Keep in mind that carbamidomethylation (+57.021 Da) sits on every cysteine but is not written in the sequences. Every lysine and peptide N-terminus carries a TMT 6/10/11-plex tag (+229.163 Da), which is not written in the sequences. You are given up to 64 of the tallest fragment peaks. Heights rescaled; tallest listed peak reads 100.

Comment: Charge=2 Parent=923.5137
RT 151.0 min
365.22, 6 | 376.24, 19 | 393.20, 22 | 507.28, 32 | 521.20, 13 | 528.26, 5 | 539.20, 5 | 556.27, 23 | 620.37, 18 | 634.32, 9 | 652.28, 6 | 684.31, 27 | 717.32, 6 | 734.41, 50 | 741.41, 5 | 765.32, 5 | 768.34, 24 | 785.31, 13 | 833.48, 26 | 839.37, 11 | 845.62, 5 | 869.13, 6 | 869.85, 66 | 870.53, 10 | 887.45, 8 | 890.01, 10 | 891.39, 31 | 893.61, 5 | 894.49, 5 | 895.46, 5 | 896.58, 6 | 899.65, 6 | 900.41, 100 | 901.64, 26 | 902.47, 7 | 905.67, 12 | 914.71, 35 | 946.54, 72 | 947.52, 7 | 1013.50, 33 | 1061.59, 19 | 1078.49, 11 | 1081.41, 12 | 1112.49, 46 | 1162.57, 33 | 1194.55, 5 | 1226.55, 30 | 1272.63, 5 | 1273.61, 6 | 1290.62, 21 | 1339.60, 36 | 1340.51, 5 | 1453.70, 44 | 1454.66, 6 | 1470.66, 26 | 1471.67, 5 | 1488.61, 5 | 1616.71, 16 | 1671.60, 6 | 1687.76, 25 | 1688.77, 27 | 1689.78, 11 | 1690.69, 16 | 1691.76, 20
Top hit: YYQTDLVNIMK
Match confidence: very high, 99%
Other possibilities: nothing close
PTMs: only the fixed ones
Chemical formula: C79[13C]8H138N16[15N]2O23S
Theoretical neutral mass: 1845.0112 Da
Precursor error: +0.9 ppm
Explained intensity: 66%
Backbone bonds with an ion: 10 of 10
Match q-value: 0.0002
From protein: F-BAR and double SH3 domains protein 2 (FCHSD2, O94868)
Residues: 225-235
Order taken from the database: none
Labelled peaks: {"y1 +K": 376.24, "y2 +M": 507.28, "y3 +I": 620.37, "y4 +N": 734.41, "y5 +V": 833.48, "y6 +L": 946.54, "y7 +D": 1061.59, "y8 +T": 1162.57, "y9 +Q": 1290.62, "y10 +Y": 1453.70, "b1 +Y": 393.20, "b2 +Y": 556.27, "b3 +Q": 684.31, "b4 +T": 785.31, "b5 +D": 900.41, "b6 +L": 1013.50, "b7 +V": 1112.49, "b8 +N": 1226.55, "b9 +I": 1339.60, "b10 +M": 1470.66, "y4-NH3": 717.32, "y9-H2O": 1272.63, "y9-NH3": 1273.61, "b2-NH3": 539.20, "b4-NH3": 768.34, "a1": 365.22, "a2": 528.26, "prec-H2O(2+)": 914.71, "y6 M+1": 947.52, "b9 M+1": 1340.51, "y10 M+1": 1454.66, "b10 M+1": 1471.67}

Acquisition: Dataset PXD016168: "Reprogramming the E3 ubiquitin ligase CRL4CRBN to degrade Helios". Sample species: Homo sapiens. The sample: run type: fraction series; strain: Jurkat; material: cells; health: T-cell acute lymphoblastic leukemia cell line; time: 4 hours; tmt channels: vehicle (DMSO) x3, ALV1 1 µM, ALV2 1 µM; fraction: 4. The enzyme used for digestion was trypsin. How were the spectra acquired? On Orbitrap Fusion Lumos, using CID. Fragment tolerance: 0.5 m/z.